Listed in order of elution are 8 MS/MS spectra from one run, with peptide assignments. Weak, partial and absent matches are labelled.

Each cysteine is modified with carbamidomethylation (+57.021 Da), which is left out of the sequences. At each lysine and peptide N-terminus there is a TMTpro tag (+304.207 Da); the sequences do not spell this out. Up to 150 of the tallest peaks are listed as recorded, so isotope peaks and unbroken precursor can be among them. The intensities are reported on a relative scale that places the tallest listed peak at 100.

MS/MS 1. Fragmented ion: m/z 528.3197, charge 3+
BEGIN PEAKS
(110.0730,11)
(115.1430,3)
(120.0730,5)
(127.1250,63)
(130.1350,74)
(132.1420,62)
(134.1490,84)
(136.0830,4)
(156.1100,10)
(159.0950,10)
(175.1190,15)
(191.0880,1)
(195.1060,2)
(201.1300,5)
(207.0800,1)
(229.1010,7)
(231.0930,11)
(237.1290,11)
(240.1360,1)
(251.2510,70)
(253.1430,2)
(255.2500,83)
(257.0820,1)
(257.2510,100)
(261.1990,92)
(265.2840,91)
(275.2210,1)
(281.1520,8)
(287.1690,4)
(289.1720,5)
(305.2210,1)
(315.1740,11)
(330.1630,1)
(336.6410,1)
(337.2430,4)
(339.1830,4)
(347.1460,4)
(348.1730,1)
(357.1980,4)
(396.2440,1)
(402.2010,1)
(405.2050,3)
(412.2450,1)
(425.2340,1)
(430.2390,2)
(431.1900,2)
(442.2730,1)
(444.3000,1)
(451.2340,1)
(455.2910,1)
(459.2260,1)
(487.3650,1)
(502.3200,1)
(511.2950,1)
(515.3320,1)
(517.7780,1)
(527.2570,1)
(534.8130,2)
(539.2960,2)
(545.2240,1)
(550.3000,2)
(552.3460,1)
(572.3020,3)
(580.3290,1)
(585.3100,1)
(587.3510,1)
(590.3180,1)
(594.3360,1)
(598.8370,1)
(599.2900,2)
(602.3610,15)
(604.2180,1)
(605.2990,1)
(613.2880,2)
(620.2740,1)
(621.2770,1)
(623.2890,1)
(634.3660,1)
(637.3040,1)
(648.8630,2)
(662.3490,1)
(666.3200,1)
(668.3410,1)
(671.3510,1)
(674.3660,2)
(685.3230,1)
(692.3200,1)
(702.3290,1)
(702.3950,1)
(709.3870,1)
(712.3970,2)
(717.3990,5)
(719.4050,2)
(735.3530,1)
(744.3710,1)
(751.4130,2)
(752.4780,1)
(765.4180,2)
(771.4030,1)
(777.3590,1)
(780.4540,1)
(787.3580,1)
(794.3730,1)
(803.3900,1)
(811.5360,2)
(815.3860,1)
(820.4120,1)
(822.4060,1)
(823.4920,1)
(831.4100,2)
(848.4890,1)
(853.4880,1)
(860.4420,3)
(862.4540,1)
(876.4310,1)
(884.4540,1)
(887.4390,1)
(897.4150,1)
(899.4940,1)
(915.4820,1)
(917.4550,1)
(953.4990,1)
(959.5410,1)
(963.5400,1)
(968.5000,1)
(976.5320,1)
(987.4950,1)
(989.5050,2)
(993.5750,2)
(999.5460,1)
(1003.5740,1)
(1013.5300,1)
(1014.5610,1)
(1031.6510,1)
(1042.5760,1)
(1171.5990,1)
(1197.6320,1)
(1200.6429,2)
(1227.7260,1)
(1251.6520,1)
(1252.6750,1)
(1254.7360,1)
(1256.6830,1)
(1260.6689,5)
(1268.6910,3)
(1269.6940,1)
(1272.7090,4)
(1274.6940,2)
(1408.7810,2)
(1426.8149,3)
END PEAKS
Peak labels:
ion	m/z
reporter	127.1250
reporter	130.1350
reporter	132.1420
reporter	134.1490
y(1)	175.1190
y(4)	444.3000
y(5)	515.3320
b(4)²⁺	534.8130
b(6)-NH3²⁺	590.3180
b(6)²⁺	598.8370
y(6)	602.3610
y(7)	717.3990
Peptide: EKDSAGVIR
Match confidence: moderate, 75%

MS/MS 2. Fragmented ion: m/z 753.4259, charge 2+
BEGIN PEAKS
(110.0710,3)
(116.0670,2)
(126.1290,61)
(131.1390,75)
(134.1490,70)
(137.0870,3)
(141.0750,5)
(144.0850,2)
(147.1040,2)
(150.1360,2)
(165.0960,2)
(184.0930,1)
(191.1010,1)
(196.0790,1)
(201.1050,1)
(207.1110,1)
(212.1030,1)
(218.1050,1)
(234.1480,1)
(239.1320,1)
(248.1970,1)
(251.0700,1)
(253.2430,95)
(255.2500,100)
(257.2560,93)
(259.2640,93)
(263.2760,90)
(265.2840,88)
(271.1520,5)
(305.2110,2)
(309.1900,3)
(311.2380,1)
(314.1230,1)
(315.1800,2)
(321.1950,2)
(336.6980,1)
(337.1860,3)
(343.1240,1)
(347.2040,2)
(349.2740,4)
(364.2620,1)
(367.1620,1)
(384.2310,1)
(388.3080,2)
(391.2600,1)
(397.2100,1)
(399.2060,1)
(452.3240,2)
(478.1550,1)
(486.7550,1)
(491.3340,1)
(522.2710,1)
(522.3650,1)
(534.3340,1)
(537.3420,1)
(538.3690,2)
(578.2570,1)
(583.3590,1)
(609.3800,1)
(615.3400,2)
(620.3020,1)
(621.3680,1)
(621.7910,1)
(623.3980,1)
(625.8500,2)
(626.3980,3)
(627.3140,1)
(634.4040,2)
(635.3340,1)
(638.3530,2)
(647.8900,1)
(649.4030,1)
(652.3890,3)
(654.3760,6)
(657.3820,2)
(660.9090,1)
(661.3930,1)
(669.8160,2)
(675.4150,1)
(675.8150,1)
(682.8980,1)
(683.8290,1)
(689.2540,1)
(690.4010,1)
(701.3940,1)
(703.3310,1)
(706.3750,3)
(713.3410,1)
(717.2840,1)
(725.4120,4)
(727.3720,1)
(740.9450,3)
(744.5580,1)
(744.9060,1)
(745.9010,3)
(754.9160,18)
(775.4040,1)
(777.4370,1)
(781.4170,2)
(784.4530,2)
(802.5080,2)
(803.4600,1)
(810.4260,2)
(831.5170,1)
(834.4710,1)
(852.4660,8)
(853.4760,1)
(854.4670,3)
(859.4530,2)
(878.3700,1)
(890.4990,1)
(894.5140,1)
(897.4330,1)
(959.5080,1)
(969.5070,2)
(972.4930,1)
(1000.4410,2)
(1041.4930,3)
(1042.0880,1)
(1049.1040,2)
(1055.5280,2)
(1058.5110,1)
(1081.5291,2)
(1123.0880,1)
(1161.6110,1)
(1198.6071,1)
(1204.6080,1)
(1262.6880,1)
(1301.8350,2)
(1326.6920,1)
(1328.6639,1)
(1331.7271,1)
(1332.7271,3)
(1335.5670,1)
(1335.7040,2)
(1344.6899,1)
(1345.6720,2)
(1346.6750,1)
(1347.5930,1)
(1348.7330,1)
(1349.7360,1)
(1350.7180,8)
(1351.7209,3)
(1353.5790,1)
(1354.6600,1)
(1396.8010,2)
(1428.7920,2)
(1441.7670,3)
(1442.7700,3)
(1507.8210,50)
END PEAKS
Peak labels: none made
Peptide: unidentified

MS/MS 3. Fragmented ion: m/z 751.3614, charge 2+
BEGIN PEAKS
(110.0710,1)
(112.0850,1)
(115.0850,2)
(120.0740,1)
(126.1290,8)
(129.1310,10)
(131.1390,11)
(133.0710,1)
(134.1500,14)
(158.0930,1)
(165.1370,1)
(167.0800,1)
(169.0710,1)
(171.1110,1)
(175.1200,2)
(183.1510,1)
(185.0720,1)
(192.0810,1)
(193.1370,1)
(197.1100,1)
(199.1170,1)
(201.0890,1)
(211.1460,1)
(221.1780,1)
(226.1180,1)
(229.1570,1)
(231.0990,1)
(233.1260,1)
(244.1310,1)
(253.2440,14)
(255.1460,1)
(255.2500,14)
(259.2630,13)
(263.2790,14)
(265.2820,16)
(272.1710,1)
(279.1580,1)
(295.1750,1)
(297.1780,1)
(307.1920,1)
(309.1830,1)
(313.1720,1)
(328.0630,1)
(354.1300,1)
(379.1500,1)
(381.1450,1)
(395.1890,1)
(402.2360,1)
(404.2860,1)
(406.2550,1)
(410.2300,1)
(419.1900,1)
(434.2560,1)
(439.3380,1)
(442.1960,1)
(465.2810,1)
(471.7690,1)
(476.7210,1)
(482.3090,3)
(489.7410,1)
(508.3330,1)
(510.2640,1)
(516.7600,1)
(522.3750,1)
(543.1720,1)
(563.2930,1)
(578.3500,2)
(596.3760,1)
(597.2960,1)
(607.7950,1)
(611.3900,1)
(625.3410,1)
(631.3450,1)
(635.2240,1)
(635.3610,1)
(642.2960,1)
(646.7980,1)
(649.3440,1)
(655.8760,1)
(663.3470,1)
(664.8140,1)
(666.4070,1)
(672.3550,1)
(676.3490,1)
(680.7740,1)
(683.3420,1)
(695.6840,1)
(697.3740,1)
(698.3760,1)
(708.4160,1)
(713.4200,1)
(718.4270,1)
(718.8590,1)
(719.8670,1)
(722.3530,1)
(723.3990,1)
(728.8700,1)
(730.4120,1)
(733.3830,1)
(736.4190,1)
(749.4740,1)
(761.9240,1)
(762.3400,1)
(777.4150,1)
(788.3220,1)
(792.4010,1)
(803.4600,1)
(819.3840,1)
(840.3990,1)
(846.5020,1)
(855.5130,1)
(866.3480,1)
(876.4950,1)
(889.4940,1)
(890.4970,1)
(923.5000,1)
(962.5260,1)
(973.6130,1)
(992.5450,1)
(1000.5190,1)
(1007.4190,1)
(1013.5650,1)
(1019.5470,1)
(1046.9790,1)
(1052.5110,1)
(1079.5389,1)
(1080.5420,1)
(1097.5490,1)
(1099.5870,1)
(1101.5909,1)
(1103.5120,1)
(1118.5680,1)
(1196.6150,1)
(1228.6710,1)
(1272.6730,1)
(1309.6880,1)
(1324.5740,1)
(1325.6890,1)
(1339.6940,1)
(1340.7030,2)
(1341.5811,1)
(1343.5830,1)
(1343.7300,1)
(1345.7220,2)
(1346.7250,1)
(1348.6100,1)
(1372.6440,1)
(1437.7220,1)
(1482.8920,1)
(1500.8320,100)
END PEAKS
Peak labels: none made
Peptide: none found

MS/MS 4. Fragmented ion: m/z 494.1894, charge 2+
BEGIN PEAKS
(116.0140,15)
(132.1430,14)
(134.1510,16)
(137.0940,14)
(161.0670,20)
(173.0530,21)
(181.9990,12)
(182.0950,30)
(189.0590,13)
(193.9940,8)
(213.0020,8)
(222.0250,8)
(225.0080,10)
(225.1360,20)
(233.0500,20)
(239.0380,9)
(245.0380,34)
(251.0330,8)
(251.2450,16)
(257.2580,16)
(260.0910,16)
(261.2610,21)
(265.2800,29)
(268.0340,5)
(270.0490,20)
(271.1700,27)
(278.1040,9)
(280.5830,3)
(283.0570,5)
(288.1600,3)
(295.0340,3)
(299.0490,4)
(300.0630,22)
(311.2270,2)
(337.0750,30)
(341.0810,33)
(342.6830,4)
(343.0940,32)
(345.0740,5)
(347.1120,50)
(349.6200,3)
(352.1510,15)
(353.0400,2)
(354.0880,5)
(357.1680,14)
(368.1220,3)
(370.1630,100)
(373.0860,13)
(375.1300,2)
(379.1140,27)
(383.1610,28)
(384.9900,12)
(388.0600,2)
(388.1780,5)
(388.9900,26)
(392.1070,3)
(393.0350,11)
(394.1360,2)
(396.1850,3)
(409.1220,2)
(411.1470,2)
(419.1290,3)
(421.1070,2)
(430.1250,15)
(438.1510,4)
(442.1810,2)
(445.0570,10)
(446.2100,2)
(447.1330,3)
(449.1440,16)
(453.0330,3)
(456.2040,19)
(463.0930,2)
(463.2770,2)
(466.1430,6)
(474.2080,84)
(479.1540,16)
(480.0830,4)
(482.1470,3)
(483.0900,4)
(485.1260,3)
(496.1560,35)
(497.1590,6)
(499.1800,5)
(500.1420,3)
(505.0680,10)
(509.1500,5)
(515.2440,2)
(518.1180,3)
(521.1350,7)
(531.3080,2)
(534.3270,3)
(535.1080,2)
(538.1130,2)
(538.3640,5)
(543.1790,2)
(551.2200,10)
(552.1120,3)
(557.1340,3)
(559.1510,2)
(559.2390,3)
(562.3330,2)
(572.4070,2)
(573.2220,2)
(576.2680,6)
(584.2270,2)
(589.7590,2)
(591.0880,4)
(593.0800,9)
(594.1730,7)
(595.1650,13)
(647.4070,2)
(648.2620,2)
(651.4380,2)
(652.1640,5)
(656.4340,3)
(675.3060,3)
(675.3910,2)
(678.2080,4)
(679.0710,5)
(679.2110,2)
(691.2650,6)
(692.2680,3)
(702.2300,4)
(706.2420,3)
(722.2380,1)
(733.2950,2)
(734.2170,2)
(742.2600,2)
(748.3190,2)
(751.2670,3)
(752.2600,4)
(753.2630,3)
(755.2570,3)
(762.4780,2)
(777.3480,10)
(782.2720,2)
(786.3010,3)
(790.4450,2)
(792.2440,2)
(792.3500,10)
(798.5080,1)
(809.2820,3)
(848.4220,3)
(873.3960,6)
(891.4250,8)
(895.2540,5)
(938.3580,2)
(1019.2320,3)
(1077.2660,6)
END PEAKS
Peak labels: none made
Peptide: no reliable match

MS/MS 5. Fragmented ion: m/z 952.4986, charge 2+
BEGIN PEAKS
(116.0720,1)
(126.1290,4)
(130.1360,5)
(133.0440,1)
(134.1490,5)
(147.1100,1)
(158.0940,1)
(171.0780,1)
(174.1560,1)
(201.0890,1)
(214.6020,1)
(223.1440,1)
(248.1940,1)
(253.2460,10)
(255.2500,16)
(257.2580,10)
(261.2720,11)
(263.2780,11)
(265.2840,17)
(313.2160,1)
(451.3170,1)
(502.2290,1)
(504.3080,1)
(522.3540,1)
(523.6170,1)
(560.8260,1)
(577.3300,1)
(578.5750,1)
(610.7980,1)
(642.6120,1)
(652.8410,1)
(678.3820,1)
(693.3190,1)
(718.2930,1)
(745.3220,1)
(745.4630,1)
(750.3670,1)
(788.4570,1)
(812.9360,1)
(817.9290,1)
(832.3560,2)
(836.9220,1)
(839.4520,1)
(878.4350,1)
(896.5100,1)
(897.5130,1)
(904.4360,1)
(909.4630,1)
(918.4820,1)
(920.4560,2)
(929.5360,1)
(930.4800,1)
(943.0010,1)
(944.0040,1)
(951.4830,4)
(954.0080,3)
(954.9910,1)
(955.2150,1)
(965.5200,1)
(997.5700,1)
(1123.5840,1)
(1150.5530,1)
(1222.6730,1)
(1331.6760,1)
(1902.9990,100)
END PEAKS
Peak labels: none made
Peptide: no reliable match

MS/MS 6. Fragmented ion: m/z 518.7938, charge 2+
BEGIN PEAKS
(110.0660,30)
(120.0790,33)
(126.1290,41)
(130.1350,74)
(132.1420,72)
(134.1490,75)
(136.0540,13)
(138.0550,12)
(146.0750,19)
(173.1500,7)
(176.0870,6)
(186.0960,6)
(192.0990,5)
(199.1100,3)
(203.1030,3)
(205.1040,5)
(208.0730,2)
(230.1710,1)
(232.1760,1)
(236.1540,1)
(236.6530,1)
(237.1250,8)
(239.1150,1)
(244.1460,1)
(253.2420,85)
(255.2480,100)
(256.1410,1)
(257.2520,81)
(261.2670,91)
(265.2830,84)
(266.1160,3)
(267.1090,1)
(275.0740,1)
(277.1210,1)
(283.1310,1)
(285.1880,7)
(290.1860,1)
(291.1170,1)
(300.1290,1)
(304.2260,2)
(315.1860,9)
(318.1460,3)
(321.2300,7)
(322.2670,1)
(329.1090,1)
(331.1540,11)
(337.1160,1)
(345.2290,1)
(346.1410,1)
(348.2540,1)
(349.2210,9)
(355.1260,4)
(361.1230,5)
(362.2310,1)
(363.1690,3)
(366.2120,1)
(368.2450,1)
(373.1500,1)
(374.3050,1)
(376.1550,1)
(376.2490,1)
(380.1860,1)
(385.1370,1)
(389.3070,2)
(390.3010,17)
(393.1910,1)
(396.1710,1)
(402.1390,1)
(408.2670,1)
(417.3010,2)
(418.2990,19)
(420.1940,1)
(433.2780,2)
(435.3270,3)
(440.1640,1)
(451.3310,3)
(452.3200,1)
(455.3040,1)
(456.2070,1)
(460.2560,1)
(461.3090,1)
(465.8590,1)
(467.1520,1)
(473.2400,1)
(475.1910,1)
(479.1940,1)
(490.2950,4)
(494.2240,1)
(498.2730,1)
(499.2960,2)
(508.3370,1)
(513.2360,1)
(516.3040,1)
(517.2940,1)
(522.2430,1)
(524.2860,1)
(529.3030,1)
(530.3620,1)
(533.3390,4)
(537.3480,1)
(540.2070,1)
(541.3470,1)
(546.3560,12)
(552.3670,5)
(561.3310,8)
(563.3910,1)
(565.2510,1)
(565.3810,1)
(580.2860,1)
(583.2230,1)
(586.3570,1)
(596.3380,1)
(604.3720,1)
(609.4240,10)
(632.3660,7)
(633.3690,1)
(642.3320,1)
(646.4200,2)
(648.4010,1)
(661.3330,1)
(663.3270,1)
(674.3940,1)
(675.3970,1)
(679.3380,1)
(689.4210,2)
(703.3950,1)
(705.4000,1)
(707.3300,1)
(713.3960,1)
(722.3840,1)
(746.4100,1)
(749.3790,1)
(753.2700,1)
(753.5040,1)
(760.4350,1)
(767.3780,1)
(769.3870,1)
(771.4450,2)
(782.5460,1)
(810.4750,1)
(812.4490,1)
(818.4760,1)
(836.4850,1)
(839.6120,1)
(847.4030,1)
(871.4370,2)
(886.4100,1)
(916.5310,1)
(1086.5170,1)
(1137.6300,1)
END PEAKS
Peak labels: none made
Peptide: unidentified

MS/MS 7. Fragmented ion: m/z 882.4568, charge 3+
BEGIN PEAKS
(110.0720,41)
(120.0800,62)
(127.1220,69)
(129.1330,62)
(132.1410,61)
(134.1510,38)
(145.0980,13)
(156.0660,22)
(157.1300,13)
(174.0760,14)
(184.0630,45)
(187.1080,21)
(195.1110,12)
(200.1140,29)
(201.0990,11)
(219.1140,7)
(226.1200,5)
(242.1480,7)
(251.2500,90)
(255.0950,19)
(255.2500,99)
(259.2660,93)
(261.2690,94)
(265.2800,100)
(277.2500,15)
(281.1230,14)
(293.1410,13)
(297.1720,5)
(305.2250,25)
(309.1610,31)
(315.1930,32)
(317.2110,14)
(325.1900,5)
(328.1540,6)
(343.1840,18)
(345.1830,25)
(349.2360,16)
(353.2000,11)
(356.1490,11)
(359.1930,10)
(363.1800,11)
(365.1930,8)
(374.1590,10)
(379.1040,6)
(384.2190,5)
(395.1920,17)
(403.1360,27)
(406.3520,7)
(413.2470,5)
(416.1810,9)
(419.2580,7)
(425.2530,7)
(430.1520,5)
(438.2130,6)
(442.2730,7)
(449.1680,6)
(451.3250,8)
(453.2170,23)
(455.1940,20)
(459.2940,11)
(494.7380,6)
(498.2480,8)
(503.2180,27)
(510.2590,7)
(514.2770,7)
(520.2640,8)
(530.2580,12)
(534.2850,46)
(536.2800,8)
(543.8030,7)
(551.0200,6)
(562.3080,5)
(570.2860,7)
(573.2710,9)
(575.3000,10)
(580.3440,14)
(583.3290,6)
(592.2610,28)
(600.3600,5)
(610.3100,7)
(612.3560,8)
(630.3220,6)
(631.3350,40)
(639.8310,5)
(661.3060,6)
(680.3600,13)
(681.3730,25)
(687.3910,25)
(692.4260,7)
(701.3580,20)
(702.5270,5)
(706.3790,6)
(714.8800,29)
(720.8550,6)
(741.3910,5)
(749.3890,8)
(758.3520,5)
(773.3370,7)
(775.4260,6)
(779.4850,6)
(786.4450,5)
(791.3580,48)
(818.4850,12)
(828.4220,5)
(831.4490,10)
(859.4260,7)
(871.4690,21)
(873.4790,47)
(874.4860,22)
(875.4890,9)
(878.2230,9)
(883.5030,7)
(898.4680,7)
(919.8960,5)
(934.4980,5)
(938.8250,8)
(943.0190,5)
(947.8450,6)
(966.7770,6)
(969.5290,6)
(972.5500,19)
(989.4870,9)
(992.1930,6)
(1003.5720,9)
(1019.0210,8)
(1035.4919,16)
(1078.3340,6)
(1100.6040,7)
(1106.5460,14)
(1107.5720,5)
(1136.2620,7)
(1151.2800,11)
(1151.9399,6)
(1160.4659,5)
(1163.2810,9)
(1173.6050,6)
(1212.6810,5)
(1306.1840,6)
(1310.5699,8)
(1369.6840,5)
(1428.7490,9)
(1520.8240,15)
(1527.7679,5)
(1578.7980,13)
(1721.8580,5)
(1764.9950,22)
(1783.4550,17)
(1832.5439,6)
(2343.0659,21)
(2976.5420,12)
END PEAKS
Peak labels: none made
Peptide: unassigned

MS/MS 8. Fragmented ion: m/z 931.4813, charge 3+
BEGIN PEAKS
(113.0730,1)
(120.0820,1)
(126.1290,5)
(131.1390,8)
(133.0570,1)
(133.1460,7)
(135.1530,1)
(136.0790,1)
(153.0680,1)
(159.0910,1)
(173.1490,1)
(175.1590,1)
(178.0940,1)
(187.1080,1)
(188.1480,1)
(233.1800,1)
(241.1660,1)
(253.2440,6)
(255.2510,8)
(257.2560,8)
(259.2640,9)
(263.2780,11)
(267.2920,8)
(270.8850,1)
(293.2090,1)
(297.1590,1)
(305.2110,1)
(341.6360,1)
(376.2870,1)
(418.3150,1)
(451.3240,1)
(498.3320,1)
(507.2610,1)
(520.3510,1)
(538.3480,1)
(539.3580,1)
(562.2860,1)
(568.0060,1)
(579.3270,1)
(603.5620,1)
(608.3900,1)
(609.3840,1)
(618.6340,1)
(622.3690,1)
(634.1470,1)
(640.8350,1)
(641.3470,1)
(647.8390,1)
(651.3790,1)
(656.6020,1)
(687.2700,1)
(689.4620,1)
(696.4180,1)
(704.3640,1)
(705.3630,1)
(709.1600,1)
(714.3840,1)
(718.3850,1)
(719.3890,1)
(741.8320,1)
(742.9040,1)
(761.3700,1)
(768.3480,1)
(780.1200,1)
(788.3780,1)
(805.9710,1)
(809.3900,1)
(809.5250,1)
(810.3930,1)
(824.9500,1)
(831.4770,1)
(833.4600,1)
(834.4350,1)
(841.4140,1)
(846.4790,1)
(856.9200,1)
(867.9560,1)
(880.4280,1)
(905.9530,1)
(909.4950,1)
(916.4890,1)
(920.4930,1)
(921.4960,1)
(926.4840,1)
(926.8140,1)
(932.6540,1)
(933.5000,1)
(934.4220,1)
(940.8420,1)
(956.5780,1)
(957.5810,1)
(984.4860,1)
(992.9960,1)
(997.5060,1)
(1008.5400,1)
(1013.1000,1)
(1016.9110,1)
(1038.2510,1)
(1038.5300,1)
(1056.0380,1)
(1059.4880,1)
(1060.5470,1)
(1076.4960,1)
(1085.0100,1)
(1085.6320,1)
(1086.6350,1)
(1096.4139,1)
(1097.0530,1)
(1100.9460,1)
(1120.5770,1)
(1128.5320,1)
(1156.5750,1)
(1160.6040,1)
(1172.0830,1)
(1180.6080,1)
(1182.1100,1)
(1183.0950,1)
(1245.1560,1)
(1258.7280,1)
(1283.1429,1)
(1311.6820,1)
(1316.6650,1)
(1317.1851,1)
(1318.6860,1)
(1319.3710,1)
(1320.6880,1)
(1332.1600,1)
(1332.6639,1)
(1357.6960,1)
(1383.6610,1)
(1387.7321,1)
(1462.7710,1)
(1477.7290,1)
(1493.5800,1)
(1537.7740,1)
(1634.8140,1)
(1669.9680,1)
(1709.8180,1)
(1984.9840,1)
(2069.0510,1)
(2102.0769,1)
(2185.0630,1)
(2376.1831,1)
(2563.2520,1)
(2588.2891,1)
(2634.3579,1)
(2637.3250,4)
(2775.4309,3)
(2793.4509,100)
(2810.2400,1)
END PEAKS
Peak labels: none made
Peptide: no reliable match

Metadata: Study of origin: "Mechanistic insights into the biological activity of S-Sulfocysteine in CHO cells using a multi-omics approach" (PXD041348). The sample was sourced from Cricetulus griseus. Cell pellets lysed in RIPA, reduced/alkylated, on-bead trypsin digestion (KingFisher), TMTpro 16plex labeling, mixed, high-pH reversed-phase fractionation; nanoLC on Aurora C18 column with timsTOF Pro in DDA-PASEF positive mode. Recorded for this sample: run type: fraction series; strain: CHO-K1 GS; material: cells; extract: tryptic peptides, high pH reversed-phase fraction; fraction: fraction 2. enzyme=trypsin. Mass spectrometer: timsTOF Pro.